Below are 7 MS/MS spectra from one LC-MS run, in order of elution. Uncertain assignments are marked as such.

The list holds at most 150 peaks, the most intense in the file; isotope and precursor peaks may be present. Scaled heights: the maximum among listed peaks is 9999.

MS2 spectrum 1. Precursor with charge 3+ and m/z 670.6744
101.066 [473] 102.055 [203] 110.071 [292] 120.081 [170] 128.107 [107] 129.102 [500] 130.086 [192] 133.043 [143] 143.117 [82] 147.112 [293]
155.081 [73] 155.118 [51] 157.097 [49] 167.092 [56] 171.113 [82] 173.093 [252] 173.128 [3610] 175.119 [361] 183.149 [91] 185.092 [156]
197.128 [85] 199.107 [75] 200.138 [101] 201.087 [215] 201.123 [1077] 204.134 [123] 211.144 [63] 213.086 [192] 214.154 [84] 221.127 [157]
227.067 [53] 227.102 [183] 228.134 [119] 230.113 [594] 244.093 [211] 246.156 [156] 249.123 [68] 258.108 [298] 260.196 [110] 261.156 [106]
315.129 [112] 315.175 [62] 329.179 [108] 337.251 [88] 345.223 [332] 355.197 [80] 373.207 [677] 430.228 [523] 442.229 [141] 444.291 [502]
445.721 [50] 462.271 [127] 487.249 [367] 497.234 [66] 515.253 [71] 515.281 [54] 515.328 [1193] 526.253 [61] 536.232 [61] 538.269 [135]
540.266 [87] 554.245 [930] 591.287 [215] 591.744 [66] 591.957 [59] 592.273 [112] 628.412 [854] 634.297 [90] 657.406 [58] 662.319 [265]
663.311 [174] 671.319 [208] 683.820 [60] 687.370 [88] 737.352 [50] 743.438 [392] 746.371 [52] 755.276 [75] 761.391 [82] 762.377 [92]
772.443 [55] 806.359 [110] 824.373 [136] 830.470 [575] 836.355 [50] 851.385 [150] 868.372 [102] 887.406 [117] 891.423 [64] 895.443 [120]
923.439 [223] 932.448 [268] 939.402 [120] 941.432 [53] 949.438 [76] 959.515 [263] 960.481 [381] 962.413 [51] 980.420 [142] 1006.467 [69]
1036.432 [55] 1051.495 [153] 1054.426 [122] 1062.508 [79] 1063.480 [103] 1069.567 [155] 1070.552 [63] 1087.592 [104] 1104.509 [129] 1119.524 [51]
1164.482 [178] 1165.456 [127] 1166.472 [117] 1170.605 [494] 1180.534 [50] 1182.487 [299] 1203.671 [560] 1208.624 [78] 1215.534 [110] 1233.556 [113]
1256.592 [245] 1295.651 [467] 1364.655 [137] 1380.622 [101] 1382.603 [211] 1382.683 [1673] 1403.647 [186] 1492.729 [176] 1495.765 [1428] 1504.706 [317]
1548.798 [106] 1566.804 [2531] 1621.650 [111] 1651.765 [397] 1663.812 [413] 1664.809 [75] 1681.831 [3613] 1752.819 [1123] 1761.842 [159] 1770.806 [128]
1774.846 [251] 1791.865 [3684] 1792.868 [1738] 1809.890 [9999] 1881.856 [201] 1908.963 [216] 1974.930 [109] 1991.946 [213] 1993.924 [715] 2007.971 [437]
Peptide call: no peptide assigned
Neutral mass: 2009.001 Da

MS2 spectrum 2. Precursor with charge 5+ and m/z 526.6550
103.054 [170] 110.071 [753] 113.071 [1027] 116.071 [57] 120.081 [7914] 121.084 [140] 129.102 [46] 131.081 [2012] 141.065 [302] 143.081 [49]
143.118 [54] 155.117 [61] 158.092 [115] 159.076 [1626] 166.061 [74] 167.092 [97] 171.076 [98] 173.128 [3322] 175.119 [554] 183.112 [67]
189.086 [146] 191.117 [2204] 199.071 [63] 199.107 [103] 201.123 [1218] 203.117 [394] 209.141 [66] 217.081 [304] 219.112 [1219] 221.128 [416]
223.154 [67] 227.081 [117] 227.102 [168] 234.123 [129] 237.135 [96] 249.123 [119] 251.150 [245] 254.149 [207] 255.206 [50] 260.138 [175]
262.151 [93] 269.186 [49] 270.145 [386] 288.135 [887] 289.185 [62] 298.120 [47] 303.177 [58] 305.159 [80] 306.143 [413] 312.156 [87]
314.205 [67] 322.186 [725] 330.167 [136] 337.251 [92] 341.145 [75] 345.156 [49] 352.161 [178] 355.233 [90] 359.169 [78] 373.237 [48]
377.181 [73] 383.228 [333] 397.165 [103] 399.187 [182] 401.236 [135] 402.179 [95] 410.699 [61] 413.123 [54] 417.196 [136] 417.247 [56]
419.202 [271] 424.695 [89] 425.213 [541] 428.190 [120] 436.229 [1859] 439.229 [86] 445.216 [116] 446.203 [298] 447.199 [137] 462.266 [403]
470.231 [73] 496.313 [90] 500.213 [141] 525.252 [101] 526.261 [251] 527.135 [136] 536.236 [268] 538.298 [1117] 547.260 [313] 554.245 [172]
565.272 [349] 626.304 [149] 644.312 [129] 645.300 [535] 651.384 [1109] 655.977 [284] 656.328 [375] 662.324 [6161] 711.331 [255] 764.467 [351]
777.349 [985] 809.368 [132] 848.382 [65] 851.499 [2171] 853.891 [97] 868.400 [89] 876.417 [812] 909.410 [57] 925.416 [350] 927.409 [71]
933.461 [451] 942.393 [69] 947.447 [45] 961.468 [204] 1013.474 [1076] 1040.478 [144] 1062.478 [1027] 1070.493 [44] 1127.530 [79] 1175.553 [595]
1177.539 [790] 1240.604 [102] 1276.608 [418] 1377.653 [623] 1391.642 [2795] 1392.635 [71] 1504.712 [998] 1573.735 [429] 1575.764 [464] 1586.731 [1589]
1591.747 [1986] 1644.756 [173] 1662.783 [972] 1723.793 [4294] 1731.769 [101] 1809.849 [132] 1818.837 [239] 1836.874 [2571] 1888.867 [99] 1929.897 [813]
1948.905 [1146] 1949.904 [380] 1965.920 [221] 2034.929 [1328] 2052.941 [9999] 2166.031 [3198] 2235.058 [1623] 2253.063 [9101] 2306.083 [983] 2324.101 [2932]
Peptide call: GTFASLSELHC(cam)D(cam)KLHVDPENFR
Conf.: unlikely, 35%
Next best: GTFASLSELHC(cam)DK(cam)LHVDPENFR (unlikely, 30%); GTFASLSELH(cam)C(cam)DKLHVDPENFR (unlikely, 5%)
Neutral mass: 2628.239 Da
Matched peaks (best match):
110.071  imm(H)
120.081  imm(F)
121.084  imm(F) M+1
131.081  a2
141.065  b2-H2O
158.092  y1-NH3
159.076  b2
173.128  internal-SL-CO
175.119  y1
183.112  internal-SL-H2O
189.086  internal-SE-CO
191.117  internal-FA-CO
199.071  internal-SE-H2O
199.107  internal-PE-CO
201.123  internal-SL
209.141  internal-HV-CO
217.081  internal-SE
219.112  internal-FA
221.128  internal-TF-CO
223.154  internal-LH-CO
227.102  internal-PE
237.135  internal-HV
249.123  internal-TF
251.150  internal-LH
288.135  b3-H2O
305.159  y2-NH3
306.143  b3
312.156  internal-VDP
322.186  y2
330.167  internal-LSE
341.145  internal-PEN
352.161  internal-HVD
359.169  b4-H2O
377.181  b4
417.196  internal-SLSE
419.202  y3-NH3
436.229  y3
446.203  b5-H2O
547.260  y4-H2O
565.272  y4
644.312  y5-H2O
645.300  y5-NH3
655.977  y15(3+)
662.324  y5
777.349  y6
853.891  y13-NH3(2+)
876.417  y7
1013.474  y8
1586.731  y12
1723.793  y13
1836.874  y14
1948.905  y15-NH3
1949.904  y15-NH3 M+1
1965.920  y15
2034.929  y16-H2O
2052.941  y16
2166.031  y17
2235.058  y18-H2O
2253.063  y18
2306.083  y19-H2O
2324.101  y19

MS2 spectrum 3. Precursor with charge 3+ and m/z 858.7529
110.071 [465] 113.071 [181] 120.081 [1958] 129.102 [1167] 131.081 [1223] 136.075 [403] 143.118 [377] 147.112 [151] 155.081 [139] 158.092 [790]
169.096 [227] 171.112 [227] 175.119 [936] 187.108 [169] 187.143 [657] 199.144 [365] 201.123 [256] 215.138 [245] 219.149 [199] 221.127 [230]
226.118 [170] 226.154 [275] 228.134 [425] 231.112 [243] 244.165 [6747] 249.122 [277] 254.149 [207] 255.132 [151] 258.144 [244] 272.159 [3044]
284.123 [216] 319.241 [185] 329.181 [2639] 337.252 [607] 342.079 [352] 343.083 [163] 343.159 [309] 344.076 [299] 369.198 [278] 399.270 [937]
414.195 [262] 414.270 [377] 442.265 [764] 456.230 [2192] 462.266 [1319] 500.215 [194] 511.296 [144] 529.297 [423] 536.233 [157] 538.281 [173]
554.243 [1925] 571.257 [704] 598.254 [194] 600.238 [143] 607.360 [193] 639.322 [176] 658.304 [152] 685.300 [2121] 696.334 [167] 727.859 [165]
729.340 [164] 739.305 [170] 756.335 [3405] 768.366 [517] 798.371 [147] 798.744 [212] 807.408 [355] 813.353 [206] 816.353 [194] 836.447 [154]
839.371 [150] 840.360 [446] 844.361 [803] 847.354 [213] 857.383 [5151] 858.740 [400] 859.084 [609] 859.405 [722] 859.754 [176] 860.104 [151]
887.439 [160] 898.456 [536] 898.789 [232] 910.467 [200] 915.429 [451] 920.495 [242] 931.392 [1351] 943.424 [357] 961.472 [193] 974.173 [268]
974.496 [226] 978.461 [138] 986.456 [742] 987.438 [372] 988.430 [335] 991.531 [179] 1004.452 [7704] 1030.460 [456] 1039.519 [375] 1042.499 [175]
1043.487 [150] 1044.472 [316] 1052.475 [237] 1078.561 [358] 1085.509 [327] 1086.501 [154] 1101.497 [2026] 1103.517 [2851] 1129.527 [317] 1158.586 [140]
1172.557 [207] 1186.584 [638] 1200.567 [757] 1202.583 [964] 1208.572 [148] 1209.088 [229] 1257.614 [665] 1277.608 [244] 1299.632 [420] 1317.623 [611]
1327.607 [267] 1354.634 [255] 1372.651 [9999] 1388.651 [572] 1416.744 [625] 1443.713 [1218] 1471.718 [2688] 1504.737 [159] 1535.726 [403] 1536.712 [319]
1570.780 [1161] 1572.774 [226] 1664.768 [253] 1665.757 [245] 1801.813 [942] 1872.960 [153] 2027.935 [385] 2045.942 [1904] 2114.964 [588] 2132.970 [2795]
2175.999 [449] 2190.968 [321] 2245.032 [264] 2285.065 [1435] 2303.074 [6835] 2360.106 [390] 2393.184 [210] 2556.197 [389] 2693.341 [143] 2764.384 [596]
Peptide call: (cam)-TLGISPFHEFADVVFTANDSGHR
Conf.: likely, 65%
Neutral mass: 2573.237 Da
Matched peaks:
110.071  imm(H)
120.081  imm(F)
131.081  a1
143.118  internal-LG-CO
158.092  y1-NH3
171.112  internal-LG
175.119  y1
199.144  internal-VV
201.123  internal-IS
221.127  internal-FT-CO
231.112  internal-FT-H2O
244.165  a2
249.122  internal-FT
254.149  b2-H2O
258.144  internal-GIS
272.159  b2
329.181  b3
369.198  y3
414.270  a4
442.265  b4
456.230  y4
529.297  b5
571.257  y5
685.300  y6
739.305  y7-NH3
756.335  y7
768.366  y14(2+)
839.371  y8-H2O
840.360  y8-NH3
910.467  b8
1004.452  y9
1039.519  b9
1085.509  y10-H2O
1103.517  y10
1158.586  a10
1186.584  b10
1200.567  b22(2+)
1202.583  y11
1208.572  y22(2+)
1257.614  b11
1317.623  y12
1354.634  b12-H2O
1372.651  b12
1388.651  y13
1471.718  b13
1535.726  y14
1570.780  b14
1664.768  y15
1801.813  y16
2027.935  y18-H2O
2045.942  y18
2114.964  y19-H2O
2132.970  y19
2245.032  b21-H2O
2285.065  y21-H2O
2303.074  y21

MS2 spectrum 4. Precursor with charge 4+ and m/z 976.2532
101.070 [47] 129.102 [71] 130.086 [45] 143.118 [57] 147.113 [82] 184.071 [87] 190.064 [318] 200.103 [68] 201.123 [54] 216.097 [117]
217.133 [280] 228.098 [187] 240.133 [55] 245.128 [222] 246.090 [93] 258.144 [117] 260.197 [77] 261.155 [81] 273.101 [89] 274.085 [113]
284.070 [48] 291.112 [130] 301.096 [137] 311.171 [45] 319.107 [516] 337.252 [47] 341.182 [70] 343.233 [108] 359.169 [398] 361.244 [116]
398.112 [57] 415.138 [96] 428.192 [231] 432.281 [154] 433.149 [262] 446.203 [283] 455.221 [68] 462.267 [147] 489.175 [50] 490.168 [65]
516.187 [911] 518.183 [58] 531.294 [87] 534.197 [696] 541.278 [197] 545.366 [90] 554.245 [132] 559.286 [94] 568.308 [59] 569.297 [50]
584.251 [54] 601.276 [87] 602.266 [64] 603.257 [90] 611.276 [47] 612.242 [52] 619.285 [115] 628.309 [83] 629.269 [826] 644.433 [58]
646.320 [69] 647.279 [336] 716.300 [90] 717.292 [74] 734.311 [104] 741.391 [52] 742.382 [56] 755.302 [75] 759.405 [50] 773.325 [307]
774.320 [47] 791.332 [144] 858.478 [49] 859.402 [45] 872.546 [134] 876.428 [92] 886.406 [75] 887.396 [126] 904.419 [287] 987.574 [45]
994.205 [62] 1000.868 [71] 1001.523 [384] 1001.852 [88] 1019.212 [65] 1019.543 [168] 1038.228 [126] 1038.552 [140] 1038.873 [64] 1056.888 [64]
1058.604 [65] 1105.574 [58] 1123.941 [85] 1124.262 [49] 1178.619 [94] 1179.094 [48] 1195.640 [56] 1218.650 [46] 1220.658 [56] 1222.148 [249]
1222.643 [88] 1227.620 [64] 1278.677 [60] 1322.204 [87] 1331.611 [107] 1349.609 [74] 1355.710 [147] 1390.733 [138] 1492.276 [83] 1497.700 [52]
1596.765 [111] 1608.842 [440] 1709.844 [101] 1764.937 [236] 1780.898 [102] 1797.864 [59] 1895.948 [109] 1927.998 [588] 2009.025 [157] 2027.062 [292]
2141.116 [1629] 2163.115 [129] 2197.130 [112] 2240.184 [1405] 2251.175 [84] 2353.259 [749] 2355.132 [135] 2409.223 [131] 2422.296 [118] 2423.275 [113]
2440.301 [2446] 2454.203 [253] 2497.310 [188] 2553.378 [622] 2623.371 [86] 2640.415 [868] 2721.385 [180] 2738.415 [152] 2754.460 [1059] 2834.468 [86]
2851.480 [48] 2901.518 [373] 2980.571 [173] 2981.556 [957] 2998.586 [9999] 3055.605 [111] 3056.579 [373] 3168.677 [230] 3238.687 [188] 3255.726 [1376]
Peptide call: (cam)-C(cam)TNTISGIPFNSISLVNVYRPGVHC(cam)ADVEVIATLK
Conf.: likely, 75%
Neutral mass: 3900.984 Da
Matched peaks:
129.102  y1-H2O
130.086  y1-NH3
147.113  y1
190.064  a1
201.123  internal-IS
216.097  internal-TN
217.133  internal-PF-CO
240.133  internal-ISG-H2O
245.128  internal-PF
258.144  internal-ISG
260.197  y2
291.112  a2
301.096  b2-H2O
319.107  b2
343.233  y3-H2O
359.169  internal-PFN
361.244  y3
415.138  b3-H2O
432.281  y4
433.149  b3
446.203  internal-PFNS
516.187  b4-H2O
534.197  b4
545.366  y5
559.286  internal-PFNSI
619.285  a5
629.269  b5-H2O
644.433  y6
646.320  internal-PFNSIS
647.279  b5
716.300  b6-H2O
717.292  b6-NH3
734.311  b6
773.325  b7-H2O
791.332  b7
872.546  y8
876.428  a8
886.406  b8-H2O
887.396  b8-NH3
904.419  b8
987.574  y9
1056.888  y29(3+)
1058.604  y10
1218.650  y11
1220.658  y22(2+)
1331.611  b12-H2O
1349.609  b12
1355.710  y12
1608.842  y15
1764.937  y16
1927.998  y17
2027.062  y18
2141.116  y19
2240.184  y20
2353.259  y21
2422.296  y22-H2O
2440.301  y22
2553.378  y23
2623.371  y24-NH3
2640.415  y24
2754.460  y25
2901.518  y26
2980.571  y27-H2O
2981.556  y27-NH3
2998.586  y27
3168.677  y29
3238.687  y30-NH3
3255.726  y30

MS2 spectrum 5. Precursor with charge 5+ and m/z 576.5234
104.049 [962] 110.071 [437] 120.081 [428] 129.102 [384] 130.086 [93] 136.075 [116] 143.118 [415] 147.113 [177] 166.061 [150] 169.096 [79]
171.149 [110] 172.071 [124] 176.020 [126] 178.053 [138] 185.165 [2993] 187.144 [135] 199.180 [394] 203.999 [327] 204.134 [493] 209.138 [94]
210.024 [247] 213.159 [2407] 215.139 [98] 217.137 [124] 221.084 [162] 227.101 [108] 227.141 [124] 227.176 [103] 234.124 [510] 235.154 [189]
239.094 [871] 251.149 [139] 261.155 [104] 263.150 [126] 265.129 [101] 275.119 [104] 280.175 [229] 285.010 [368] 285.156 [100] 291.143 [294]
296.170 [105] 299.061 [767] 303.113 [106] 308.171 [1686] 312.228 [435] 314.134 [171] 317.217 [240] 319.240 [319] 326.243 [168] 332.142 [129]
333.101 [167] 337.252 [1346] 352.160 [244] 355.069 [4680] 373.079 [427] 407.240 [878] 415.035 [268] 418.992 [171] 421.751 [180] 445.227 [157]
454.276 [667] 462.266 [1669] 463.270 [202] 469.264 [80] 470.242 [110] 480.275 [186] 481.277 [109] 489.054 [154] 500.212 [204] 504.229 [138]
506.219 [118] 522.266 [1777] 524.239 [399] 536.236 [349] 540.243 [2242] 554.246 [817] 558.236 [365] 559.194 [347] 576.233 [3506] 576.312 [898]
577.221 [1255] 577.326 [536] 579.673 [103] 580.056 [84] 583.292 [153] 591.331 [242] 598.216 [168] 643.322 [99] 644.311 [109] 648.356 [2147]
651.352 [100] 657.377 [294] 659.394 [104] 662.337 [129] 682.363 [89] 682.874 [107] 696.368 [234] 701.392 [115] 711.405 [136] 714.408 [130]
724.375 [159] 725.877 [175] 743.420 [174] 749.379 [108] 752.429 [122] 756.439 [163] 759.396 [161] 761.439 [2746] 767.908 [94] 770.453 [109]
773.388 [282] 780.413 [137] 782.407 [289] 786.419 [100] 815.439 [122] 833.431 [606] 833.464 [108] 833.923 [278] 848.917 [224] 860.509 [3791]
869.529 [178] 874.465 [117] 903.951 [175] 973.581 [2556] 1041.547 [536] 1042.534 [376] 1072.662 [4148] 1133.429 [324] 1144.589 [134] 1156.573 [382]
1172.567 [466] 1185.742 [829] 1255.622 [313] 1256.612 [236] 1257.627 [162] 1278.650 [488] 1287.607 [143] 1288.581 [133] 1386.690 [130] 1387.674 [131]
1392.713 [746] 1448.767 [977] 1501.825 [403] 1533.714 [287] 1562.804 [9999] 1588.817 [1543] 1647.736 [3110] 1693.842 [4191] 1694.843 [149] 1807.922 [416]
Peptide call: (cam)-LHVDPENFRLLGNMIVIVLGHHLGK
Conf.: likely, 70%
Neutral mass: 2877.581 Da
Matched peaks:
110.071  imm(H)
120.081  imm(F)
129.102  y1-H2O
130.086  y1-NH3
143.118  a1
147.113  y1
172.071  internal-GN
185.165  internal-IV-CO
199.180  internal-LL-CO
204.134  y2
213.159  internal-IV
227.101  internal-PE
227.176  internal-LL
251.149  internal-HL
280.175  a2
285.156  internal-LGN
296.170  y5(2+)
303.113  internal-GNM
308.171  b2
312.228  internal-VIV
317.217  y3
326.243  internal-IVI
352.160  internal-HVD
407.240  b3
445.227  internal-LGHH
454.276  y4
522.266  b4
583.292  b9(2+)
591.331  y5
644.311  internal-PENFR
648.356  y6
696.368  b11(2+)
761.439  y7
773.388  b13-NH3(2+)
860.509  y8
1072.662  y10
1185.742  y11
1278.650  b10
1448.767  b12
1562.804  b13
1693.842  b14
1694.843  b14 M+1

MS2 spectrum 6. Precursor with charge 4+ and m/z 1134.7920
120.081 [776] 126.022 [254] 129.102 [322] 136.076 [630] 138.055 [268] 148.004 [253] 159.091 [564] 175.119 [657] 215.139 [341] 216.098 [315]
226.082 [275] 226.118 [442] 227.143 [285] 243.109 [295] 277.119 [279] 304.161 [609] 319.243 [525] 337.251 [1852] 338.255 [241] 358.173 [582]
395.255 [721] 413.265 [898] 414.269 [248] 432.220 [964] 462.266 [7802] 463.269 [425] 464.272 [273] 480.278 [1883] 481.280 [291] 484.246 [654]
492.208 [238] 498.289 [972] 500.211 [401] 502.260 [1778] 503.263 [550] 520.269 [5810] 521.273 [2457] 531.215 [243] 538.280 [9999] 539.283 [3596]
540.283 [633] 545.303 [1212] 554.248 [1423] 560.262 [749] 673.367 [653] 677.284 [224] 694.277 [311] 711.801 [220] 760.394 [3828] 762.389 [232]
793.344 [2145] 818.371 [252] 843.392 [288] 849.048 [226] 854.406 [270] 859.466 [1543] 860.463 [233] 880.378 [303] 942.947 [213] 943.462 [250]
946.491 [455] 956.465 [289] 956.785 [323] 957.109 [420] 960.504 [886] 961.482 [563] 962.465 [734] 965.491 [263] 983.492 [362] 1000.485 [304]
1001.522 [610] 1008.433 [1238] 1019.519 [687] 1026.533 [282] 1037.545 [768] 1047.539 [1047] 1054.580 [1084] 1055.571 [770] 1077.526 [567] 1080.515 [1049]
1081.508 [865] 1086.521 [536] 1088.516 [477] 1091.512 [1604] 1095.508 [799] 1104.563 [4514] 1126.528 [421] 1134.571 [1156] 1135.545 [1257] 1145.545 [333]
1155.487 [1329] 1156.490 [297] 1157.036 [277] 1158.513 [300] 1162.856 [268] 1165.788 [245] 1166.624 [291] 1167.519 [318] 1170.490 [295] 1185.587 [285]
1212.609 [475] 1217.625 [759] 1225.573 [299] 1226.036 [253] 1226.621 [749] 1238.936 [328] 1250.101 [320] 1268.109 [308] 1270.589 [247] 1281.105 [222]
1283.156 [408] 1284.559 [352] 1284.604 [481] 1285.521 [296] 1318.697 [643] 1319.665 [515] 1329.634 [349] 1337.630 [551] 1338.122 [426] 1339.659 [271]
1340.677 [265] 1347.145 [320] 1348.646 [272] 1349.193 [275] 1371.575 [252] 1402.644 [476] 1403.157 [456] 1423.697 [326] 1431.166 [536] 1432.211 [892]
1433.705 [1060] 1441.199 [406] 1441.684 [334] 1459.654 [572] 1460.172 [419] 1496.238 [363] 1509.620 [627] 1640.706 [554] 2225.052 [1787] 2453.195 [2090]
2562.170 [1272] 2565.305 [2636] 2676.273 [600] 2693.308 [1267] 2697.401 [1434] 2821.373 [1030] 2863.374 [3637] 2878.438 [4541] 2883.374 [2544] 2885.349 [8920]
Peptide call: DSGRDYVSQFESSSLGQQLNLNLLENWDTLGSTVSQLQER + a sodium ion in place of a proton (+21.982 Da) (site open)
Conf.: probable, 90%
Neutral mass: 4535.139 Da
Matched peaks:
120.081  imm(F)
136.076  imm(Y)
159.091  imm(W)
175.119  y1
304.161  y2
432.220  y3
492.208  internal-SQFE
531.215  b5
545.303  y4
673.367  y5
677.284  b12-H2O(2+)
694.277  b6
760.394  y6
793.344  b7
859.466  y7
860.463  y7 M+1
880.378  b8
942.947  y16(2+)
960.504  y8
1008.433  b9
1047.539  y9
1104.563  y10
1155.487  b10
1156.490  b10 M+1
1217.625  y11
1226.621  y21(2+)
1283.156  y22(2+)
1284.559  b11
1318.697  y12
1371.575  b12
1433.705  y13
1496.238  y26(2+)
1640.706  b15-H2O
2225.052  y19
2565.305  y22
2676.273  y23-NH3
2693.308  y23
2821.373  y24
2878.438  y25

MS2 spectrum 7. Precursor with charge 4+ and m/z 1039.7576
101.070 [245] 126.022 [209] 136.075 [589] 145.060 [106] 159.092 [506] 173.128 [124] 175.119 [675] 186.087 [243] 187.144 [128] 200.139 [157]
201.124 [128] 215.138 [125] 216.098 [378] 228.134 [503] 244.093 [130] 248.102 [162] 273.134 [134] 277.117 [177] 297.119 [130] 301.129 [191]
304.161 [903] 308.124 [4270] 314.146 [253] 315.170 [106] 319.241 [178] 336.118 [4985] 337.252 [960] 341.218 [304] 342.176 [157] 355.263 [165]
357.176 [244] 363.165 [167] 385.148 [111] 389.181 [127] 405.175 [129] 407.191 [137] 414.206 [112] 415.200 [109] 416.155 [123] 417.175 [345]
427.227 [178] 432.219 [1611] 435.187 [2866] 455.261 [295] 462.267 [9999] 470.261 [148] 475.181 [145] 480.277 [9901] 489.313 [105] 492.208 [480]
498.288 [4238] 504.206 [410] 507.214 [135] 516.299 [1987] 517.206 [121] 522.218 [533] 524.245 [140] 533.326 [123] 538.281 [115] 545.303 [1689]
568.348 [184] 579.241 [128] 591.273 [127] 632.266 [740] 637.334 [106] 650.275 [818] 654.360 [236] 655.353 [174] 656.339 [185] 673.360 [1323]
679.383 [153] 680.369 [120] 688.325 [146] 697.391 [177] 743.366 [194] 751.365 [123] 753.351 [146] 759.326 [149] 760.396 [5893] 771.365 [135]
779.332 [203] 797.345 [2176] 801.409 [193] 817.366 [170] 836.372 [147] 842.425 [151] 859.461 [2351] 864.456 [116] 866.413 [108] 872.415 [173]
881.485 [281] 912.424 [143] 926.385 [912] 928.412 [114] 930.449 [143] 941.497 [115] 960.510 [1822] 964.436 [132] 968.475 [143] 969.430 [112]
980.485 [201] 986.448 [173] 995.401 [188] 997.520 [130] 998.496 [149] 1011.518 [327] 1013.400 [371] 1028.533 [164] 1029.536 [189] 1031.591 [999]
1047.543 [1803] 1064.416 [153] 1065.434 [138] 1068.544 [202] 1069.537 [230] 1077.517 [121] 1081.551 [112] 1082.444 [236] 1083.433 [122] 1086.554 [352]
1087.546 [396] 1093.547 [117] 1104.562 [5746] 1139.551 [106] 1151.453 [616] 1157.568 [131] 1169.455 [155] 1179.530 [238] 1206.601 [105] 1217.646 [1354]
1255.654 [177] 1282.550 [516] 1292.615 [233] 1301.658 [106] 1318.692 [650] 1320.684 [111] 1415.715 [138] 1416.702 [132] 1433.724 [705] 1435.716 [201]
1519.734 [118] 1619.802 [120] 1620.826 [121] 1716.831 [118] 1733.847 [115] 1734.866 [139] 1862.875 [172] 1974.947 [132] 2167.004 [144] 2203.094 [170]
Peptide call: (cam)-DYVSQFESSSLGQQLNLNLLENWDTLGSTVSQLQER
Conf.: likely, 70%
Neutral mass: 4155.001 Da
Matched peaks:
101.070  imm(Q)
136.075  imm(Y)
145.060  a1
159.092  imm(W)
173.128  internal-SL-CO
175.119  y1
186.087  internal-GQ
187.144  internal-TL-CO
200.139  internal-LN-CO
201.124  internal-SL
215.138  internal-TL
216.098  internal-SQ
228.134  internal-LN
244.093  internal-EN
273.134  internal-NW-CO
277.117  internal-FE
301.129  internal-NW
304.161  y2
308.124  a2
314.146  internal-GQQ
336.118  b2
341.218  internal-LNL
342.176  internal-NLN
357.176  internal-LEN
363.165  internal-SQF
405.175  internal-QFE
407.191  a3
414.206  y3-H2O
416.155  internal-NWD
417.175  b3-H2O
427.227  internal-LGQQ
432.219  y3
435.187  b3
455.261  internal-LNLN
470.261  internal-NLLE
492.208  internal-SQFE
504.206  b4-H2O
517.206  internal-NWDT
522.218  b4
545.303  y4
632.266  b5-H2O
650.275  b5
655.353  y5-H2O
656.339  y5-NH3
673.360  y5
743.366  y6-NH3
760.396  y6
779.332  b6-H2O
797.345  b6
859.461  y7
926.385  b7
960.510  y8
995.401  b8-H2O
1029.536  y9-H2O
1047.543  y9
1082.444  b9-H2O
1083.433  b9-NH3
1086.554  y10-H2O
1087.546  y10-NH3
1093.547  y19-NH3(2+)
1104.562  y10
1206.601  y21-H2O(2+)
1217.646  y11
1282.550  b11-H2O
1301.658  y12-NH3
1318.692  y12
1415.715  y13-H2O
1433.724  y13
1619.802  y14
1716.831  y15-NH3
1733.847  y15
1862.875  y16
2203.094  y19

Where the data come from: The sample comes from Mus musculus. The study characterises the proteins secreted by mouse placental endocrine (junctional zone) trophoblasts to build a placental secretome map and find candidate biomarkers of pregnancy complications. Conditioned media and cells of primary trophoblast cultures, FACS-sorted endocrine trophoblasts, and plasma from pregnant and non-pregnant mice were analysed by LC-MS/MS. Conditioned medium separated by SDS-PAGE with in-gel trypsin digestion; cells and plasma extracted with acetonitrile (plasma also SPE), reduced, alkylated and trypsin-digested; nano LC-MS/MS on Q Exactive Orbitrap. Proteins were digested with trypsin. The instrument was Q Exactive.